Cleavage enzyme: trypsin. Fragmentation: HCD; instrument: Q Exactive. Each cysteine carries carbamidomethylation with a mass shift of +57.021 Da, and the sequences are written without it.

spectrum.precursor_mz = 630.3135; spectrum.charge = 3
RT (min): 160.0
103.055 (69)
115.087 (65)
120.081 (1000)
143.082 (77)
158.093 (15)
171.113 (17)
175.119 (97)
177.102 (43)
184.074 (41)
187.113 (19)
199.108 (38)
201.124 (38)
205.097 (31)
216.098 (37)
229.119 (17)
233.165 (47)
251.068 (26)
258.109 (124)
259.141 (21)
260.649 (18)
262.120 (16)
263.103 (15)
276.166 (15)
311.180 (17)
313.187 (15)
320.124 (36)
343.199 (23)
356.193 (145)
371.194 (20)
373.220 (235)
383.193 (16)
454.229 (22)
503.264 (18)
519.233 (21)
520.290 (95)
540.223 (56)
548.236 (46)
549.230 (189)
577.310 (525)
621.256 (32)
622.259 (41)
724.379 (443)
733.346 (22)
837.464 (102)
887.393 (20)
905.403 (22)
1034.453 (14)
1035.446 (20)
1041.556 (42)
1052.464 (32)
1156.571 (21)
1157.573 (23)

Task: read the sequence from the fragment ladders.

For the precursor at m/z 630.3135 in charge state 3+, the neutral mass is 1887.919 Da.

We read the y series from the C-terminus, starting from water plus a proton (19.018):
y1 175.119: +156.101 = R
y2 276.166: +101.047 = T
y3 373.220: +97.054 = P
y4 520.290: +147.070 = F
y5 577.310: +57.020 = G
y6 724.379: +147.069 = F
y7 837.464: +113.085 = L/I
y9 1041.556: +204.092 = a gap (could be F + G, in either order)
y10 1156.571: +115.015 = D
What remains between the final y ion and the whole peptide (MH+)? 732.35 = a stretch that the mass alone does not identify

The b series goes from the N-terminus, and its starting value is a proton (1.007):
b2 143.082: +142.075 = possibly A + A
b3 258.109: +115.027 = D
b4 371.194: +113.085 = L/I
b ion 733.346: +362.152 = a stretch that the mass alone does not identify
b ion 905.403: +172.057 = a gap (could be D + G, in either order)
b ion 1052.464: +147.061 = F

From b 905.403, y 1041.556 and the neutral mass: 57.03 = G

Reading, N- to C-terminus: <142.075>DL<362.152>DGFLFGFPTR (unresolved stretches are given as masses). L is written for L/I.

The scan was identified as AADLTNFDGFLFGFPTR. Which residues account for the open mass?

142.075: AA, 142.074 by calculation
362.152: TNF, 362.159 by calculation
Calculated mass 1887.916 Da; observed 1887.919 Da.

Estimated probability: 99%
Peaks accounted for: 175.119 is y1 | 276.166 is y2 | 373.220 is y3 | 187.113 is y3(2+) | 520.290 is y4 | 260.649 is y4(2+) | 577.310 is y5 | 724.379 is y6 | 837.464 is y7 | 1041.556 is y9 | 1156.571 is y10 | 143.082 is b2 | 258.109 is b3 | 371.194 is b4 | 733.346 is b7 | 905.403 is b9 | 1052.464 is b10 | 158.093 is y1-NH3 | 259.141 is y2-NH3 | 356.193 is y3-NH3 | 503.264 is y4-NH3 | 454.229 is b5-H2O | 887.393 is b9-H2O | 1034.453 is b10-H2O | 1035.446 is b10-NH3 | 115.087 is a2 | 343.199 is a4 | 171.113 is internal PT-CO | 177.102 is internal GF-CO | 199.108 is internal PT | 201.124 is internal DL-CO | 205.097 is internal GF | 216.098 is internal TN | 229.119 is internal DL | 262.120 is internal NF | 263.103 is internal FD | 320.124 is internal FDG | 120.081 is imm F | 1157.573 is y10 isotope